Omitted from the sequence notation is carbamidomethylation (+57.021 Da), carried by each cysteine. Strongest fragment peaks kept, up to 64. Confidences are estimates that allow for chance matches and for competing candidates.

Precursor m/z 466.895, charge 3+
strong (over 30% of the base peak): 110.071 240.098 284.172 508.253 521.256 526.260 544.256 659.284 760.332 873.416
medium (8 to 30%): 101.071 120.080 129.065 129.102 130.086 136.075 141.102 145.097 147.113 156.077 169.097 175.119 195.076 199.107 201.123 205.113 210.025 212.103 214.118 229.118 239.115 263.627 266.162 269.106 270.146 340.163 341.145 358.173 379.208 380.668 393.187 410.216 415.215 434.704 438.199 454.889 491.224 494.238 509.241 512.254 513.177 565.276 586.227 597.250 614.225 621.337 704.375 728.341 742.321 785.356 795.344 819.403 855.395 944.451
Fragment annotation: a1 (101.071); imm. H (110.071); y1-H2O (129.102); y1-NH3 (130.086); internal PA-CO (141.102); y1 (147.113); internal PA (169.097); internal TP (199.107); b2-H2O (239.115); b2-NH3 (240.098); y4-H2O++ (263.627); y2-H2O (266.162); internal MH (269.106); internal TPA (270.146); y2 (284.172); b3-H2O (340.163); b3-NH3 (341.145); b3 (358.173); y6++ (380.668); y3 (415.215); b4-NH3 (438.199); b5-H2O (508.253); b5-NH3 (509.241); y9-H2O++ (512.254); internal DEMH (513.177); y9++ (521.256); b5 (526.260); y4 (544.256); b6-H2O (621.337); y5 (659.284); y6-H2O (742.321); y6 (760.332); y7 (873.416); y8 (944.451)
Proposed peptide: QQTPALTDEMHK [99%]
Mods: none; Formula: C58H95N17O21S; Source protein: Rhoptry kinase family protein ROP40 (Incomplete catalytic triad) (ROP40, S8G8N6); Protein positions: 188-199; Protein's organism: Toxoplasma gondii; Neutral mass: 1397.663 Da; Order taken from the database: Q1-T3

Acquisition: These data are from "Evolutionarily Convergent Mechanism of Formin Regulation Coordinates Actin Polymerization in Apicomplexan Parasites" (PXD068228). Organism of origin: Toxoplasma gondii ME49. Sample details: strain: ME49; extract: in-gel tryptic digest. The protease here was trypsin. The spectra were recorded on Orbitrap Eclipse.